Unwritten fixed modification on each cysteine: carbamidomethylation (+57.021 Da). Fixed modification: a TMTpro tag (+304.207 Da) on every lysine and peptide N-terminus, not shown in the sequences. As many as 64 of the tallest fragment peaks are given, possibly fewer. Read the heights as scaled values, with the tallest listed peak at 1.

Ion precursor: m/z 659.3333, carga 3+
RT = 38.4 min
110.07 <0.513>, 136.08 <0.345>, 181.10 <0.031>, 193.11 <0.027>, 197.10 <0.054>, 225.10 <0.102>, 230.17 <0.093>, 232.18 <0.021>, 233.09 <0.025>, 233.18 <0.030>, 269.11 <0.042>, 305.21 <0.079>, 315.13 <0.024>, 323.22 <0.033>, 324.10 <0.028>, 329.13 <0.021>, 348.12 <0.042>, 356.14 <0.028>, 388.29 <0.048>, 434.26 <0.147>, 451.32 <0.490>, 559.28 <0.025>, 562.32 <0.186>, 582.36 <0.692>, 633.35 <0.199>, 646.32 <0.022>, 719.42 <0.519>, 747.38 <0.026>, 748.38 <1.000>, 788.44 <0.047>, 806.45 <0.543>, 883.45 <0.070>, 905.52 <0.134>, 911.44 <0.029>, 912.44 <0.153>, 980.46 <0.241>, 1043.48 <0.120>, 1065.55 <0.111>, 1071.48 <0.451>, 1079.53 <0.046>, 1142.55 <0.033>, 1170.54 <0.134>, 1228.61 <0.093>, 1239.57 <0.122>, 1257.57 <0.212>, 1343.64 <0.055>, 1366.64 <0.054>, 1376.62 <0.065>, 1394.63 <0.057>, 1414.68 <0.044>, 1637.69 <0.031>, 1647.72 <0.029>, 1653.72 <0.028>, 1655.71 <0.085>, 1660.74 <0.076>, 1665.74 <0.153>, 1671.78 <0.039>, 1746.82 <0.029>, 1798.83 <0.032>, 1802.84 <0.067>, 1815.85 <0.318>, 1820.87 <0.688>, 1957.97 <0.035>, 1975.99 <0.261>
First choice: EQADYCVSHMK - near certain
Modified residues: only the fixed ones
Theoretical neutral mass: 1974.9789 Da
Intensity explained: 74%
Bond coverage: 10 of 10
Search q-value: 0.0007
Order not fixed by the main ion series: none
Matched peaks: 110.07 is Imm-H, 136.08 is Imm-Y, 197.10 is internal SH-CO, 225.10 is internal SH, 269.11 is internal HM, 305.21 is cleaved tag, 315.13 is internal QAD, 324.10 is internal YC, 356.14 is internal SHM, 434.26 is b1, 451.32 is y1, 562.32 is b2, 582.36 is y2, 633.35 is b3, 719.42 is y3, 748.38 is b4, 788.44 is y4-H2O, 806.45 is y4, 883.45 is a5, 905.52 is y5, 911.44 is b5, 1043.48 is a6, 1065.55 is y6, 1071.48 is b6, 1142.55 is a7, 1170.54 is b7, 1228.61 is y7, 1239.57 is b8-H2O, 1257.57 is b8, 1343.64 is y8, 1366.64 is a9, 1376.62 is b9-H2O, 1394.63 is b9, 1414.68 is y9, 1975.99 is precursor

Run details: The sample was prepared from Rattus norvegicus. Conditions of this sample: material: hippocampus; time: young adult (8 weeks old at start); tmt mix: ethanol gavage and water gavage rats; fraction: 20. The protease here was trypsin. MS used: Q Exactive HF.